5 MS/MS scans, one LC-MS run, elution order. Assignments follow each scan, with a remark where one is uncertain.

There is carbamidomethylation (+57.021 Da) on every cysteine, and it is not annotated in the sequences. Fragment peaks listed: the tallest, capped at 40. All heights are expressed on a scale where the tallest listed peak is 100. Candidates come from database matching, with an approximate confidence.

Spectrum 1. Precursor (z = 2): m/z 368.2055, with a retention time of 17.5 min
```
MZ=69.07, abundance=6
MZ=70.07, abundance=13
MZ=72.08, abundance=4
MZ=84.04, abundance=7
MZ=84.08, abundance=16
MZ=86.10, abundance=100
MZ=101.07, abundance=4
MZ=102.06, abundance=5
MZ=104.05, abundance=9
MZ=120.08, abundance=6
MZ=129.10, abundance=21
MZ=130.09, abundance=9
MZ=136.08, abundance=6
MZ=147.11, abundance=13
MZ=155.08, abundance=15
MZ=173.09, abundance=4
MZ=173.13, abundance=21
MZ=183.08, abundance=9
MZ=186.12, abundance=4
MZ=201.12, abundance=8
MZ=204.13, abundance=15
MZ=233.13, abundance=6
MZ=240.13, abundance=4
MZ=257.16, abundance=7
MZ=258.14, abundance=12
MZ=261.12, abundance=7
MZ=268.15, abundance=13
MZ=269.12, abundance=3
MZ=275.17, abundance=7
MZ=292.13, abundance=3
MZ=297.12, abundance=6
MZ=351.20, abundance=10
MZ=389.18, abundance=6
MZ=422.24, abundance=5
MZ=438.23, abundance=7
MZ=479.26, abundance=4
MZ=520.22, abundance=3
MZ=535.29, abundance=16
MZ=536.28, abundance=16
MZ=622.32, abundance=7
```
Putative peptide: LSGLSMK
Confidence in the match: outside chance, 20%
Lower-ranked matches: ISGPFSK [outside chance, 15%]; LSYAPGK [outside chance, 15%]; LSGM(+15.99)IAK [outside chance, 5%]; something unlisted [uncertain, 45%]
More than one sequence is compatible with the scan.
Ions assigned for the first candidate: 147.11 [y1] | 535.29 [y5] | 268.15 [y5^2] | 622.32 [y6] | 201.12 [b2] | 258.14 [b3] | 129.10 [y1-H2O] | 130.09 [y1-NH3] | 261.12 [y2-NH3] | 240.13 [b3-H2O] | 173.13 [a2] | 389.18 [internal GLSM] | 84.08 [imm(K-NH3)] | 86.10 [imm(L/I)] | 104.05 [imm(M)]

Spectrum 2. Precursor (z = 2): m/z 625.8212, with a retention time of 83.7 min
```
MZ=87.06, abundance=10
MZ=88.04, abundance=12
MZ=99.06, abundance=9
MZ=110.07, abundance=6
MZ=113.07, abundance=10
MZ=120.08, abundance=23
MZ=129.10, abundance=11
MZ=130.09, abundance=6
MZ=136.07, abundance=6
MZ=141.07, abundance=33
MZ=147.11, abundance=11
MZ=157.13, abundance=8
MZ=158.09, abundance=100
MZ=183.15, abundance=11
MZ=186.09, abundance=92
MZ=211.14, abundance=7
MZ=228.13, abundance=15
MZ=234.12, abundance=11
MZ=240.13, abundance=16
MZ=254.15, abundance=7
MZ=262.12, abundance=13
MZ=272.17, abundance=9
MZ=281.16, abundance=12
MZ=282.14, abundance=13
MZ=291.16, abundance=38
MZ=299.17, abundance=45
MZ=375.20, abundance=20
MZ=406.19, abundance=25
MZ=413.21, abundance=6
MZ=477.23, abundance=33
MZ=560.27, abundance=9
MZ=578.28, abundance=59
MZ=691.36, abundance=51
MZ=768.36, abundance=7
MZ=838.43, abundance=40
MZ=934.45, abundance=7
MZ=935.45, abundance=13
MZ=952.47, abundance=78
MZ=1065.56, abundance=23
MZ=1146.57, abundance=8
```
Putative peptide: not identified

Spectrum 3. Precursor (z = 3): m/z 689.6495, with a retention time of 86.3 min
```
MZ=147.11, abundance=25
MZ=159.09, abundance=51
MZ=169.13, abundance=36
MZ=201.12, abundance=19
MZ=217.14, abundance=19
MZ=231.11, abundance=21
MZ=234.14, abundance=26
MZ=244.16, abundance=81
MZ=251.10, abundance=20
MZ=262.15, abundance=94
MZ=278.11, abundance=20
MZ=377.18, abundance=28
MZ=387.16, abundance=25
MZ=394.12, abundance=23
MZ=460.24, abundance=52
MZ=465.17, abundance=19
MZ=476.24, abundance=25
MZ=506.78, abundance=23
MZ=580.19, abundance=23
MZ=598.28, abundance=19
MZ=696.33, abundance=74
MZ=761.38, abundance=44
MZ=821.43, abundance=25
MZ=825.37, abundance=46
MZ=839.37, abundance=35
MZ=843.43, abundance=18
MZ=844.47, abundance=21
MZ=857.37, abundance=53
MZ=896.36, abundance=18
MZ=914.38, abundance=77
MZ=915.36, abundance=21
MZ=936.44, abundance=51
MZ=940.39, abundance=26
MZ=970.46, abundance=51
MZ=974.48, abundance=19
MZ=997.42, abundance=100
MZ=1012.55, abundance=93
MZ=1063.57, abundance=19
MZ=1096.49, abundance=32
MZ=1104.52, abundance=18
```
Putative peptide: unidentified

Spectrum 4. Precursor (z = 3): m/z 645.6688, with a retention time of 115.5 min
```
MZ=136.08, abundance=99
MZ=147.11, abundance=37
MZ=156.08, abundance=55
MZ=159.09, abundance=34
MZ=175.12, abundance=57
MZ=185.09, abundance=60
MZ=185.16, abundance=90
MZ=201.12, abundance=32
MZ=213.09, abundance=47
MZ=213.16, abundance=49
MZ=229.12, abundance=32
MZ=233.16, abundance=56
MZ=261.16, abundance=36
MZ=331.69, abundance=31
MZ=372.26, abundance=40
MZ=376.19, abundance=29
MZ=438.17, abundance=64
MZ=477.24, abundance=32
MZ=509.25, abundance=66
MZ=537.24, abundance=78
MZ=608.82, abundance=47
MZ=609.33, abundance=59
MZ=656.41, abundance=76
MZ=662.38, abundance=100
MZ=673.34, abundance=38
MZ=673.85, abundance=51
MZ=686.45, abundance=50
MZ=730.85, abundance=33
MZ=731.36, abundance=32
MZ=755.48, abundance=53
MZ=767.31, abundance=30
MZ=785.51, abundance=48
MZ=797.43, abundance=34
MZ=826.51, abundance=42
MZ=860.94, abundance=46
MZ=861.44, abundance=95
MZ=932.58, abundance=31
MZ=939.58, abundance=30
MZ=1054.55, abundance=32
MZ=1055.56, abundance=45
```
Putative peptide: no peptide assigned

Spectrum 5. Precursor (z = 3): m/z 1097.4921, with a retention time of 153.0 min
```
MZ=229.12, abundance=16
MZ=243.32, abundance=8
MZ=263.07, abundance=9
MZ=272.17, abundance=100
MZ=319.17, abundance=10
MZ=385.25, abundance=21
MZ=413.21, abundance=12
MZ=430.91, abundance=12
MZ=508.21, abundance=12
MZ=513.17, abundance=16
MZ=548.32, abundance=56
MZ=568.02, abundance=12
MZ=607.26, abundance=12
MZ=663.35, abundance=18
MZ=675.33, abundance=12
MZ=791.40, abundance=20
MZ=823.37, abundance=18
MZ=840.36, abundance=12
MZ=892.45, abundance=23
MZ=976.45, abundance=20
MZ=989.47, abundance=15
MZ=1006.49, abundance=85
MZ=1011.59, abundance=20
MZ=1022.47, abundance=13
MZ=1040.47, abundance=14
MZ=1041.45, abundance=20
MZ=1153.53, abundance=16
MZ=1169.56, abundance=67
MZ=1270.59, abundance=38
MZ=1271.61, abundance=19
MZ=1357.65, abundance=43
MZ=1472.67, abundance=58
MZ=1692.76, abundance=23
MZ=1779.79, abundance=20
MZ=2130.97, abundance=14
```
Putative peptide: unknown

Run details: The material is from Mytilus edulis. Sample details: material: digestive gland mitochondria; extract: phosphoprotein enrichment; treatment: hypoxia-reoxygenation (10 min anoxia, 15 min reoxygenation). Digested with trypsin. Recorded on Q Exactive.